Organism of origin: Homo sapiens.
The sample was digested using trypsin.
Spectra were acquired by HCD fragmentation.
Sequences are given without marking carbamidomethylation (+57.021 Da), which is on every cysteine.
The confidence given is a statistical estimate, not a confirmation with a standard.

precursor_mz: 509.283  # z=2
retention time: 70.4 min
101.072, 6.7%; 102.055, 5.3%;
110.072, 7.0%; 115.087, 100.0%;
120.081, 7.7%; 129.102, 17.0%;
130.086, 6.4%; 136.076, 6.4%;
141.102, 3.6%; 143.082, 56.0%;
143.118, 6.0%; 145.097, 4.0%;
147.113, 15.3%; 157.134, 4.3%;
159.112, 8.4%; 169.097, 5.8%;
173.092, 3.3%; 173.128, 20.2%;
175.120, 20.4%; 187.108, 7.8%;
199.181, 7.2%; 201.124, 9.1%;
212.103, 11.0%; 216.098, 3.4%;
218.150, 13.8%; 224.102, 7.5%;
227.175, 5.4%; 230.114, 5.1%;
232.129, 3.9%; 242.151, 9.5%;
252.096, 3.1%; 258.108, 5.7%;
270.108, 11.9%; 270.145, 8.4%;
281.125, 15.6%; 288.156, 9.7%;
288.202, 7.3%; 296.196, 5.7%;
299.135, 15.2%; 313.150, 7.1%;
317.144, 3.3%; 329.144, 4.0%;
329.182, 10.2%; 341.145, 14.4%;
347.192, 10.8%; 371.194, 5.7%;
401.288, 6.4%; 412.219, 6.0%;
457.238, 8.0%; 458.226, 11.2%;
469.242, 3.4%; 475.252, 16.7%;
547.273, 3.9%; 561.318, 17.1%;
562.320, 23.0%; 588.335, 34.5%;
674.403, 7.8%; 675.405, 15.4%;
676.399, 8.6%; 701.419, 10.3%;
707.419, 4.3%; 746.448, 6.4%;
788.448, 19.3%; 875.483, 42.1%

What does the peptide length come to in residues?
It has 9 residues.

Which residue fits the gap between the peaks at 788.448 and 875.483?
The spacing comes out at 87.035. That corresponds to serine (S), residue mass 87.032.

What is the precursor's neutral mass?
(m/z − 1.00728) × 2 = 1016.551 Da.

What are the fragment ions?
147.113 y1 +K | 218.150 y2 +A | 347.192 y3 +E | 475.252 y4 +Q | 588.335 y5 +L | 701.419 y6 +L | 788.448 y7 +S | 875.483 y8 +S | 143.082 b1 +(+43.01)-V | 230.114 b2 +S | 317.144 b3 +S | 129.102 y1-18 | 130.086 y1-17 | 201.124 y2-17 | 329.182 y3-18 | 457.238 y4-18 | 458.226 y4-17 | 212.103 b2-18 | 299.135 b3-18 | 412.219 b4-18 | 115.087 a1 | 199.181 int LL-28 | 227.175 int LL | 242.151 int LQ | 258.108 int QE | 270.145 int SSL-18 | 288.156 int SSL | 329.144 int QEA | 371.194 int LQE | 101.072 imm Q | 102.055 imm E

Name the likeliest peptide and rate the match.
(+43.01)-VSSLLQEAK
Certainty: 0.99
Competing matches: none in contention

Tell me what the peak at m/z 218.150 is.
Assignment for m/z 218.150: y2, i.e. the last 2 residues (AK), charge 1+.

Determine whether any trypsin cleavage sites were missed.
Zero.

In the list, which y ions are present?
y1, y2, y3, y4, y5, y6, y7 and y8.

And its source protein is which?
Formimidoyltransferase-cyclodeaminase (FTCD, O95954), residues 518 to 526.